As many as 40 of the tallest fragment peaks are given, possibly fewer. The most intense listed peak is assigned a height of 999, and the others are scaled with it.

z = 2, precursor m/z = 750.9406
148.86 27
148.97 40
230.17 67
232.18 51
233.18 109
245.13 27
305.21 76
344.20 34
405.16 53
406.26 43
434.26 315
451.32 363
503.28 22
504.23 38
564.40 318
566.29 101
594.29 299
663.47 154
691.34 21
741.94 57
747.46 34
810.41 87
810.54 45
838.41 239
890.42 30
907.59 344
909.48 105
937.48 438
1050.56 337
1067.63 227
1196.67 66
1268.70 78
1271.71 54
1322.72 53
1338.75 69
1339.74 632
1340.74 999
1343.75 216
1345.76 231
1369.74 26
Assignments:
451.32	y1 +K[TMTpro]
564.40	y2 +I
663.47	y3 +V
810.54	y4 +F
907.59	y5 +P
1067.63	y6 +C[Carbamidomethyl]
434.26	b1 +[TMTpro]-E
594.29	b2 +C[Carbamidomethyl]
691.34	b3 +P
838.41	b4 +F
937.48	b5 +V
1050.56	b6 +I
406.26	a1
566.29	a2
810.41	a4
909.48	a5
741.94	precursor-18^2+
245.13	int PF
344.20	int PFV
405.16	int C[Carbamidomethyl]PF
504.23	int C[Carbamidomethyl]PFV
305.21	cleaved tag
Leading candidate: [TMTpro]-EC[Carbamidomethyl]PFVIK[TMTpro], probability 0.99
Modifications: a TMTpro tag on the N-terminus, carbamidomethylation on C2 and a TMTpro tag on K7 | Calculated monoisotopic mass: 1499.8667 Da | Mass error: -0.0 ppm | Cleavages seen: 6 of 6 | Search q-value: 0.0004 | Taxon: Mus musculus | Observed mass: 1499.867 Da | Order not shown by the fragments: none

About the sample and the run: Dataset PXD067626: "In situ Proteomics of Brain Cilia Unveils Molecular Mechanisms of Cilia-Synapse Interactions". Source organism: Mus musculus. Experimental condition: extract: streptavidin-enriched biotinylated proteins; fraction: fraction 7. The digestion used trypsin. Spectra were acquired by HCD fragmentation.